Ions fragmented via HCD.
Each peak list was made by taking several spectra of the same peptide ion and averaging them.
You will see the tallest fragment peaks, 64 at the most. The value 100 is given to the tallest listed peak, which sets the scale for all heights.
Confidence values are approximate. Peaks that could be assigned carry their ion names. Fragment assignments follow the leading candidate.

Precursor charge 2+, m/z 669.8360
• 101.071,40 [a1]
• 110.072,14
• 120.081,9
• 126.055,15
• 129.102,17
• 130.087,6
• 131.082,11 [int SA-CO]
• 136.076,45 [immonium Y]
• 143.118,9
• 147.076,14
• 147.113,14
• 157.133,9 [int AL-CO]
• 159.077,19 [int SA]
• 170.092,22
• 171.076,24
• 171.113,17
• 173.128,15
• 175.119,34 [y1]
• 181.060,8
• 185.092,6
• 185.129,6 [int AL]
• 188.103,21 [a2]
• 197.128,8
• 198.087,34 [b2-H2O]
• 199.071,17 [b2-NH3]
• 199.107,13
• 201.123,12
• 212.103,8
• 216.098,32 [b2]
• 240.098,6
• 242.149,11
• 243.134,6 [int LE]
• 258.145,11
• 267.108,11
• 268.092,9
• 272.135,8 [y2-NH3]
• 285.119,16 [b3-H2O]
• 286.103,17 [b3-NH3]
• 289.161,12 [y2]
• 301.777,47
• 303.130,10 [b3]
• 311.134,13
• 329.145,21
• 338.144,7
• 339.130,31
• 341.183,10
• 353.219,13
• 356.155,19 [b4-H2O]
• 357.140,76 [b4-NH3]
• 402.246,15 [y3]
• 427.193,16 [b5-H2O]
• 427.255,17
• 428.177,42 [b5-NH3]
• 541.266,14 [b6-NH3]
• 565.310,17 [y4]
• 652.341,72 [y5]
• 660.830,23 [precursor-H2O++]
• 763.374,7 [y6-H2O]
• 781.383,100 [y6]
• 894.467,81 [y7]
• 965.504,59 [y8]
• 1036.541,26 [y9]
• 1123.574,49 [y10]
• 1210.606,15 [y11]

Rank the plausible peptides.
QSSAALESYLNR [99%]

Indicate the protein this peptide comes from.
Uncharacterized protein YbcH (ybcH, P37325), residues 105 to 116.

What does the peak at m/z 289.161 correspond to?
What appears at m/z 289.161 is y2, namely the last 2 residues (NR), charge 1+.

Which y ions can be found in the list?
y1, y2, y3, y4, y5, y6, y7, y8, y9, y10 and y11.